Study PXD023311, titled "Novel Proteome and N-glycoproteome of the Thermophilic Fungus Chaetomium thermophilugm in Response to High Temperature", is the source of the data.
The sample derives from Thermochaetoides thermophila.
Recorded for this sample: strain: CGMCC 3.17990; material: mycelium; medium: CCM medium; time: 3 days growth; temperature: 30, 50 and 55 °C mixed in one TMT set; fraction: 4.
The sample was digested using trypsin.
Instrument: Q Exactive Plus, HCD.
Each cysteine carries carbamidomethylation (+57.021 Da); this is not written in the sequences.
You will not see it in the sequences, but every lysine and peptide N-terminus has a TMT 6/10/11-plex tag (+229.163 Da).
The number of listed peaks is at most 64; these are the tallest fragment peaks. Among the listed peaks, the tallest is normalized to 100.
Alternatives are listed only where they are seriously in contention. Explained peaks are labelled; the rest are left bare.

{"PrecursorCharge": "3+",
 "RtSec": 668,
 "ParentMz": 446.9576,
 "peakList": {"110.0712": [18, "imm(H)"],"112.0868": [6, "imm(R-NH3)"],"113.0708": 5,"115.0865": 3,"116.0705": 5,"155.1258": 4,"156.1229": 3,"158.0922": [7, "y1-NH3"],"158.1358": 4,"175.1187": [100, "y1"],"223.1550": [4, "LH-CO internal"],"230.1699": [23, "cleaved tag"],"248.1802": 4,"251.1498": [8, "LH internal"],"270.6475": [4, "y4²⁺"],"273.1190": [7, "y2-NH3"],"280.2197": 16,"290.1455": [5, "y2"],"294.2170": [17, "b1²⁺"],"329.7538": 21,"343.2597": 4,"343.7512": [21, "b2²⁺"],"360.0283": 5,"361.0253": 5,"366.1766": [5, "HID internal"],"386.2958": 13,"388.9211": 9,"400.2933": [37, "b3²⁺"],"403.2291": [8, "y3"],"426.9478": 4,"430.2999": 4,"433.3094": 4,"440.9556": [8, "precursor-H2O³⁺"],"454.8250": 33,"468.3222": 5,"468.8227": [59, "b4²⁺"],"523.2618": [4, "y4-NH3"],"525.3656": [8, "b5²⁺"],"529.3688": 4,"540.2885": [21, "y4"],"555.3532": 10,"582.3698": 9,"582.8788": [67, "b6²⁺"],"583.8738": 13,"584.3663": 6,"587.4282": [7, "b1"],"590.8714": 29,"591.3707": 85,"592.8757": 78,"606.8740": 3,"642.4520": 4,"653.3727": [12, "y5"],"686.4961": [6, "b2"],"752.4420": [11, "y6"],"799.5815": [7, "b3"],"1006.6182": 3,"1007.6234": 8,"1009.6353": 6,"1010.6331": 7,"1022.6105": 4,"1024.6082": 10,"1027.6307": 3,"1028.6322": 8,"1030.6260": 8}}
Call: KVLHIDR
Estimated confidence: almost certain, 99%
Modified residues: only the fixed ones | Calculated mass: 1337.8549 Da | Precursor error: -2.9 ppm | Backbone bonds with an ion: 6 of 6 | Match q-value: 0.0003 | Residues whose order the peaks leave open: none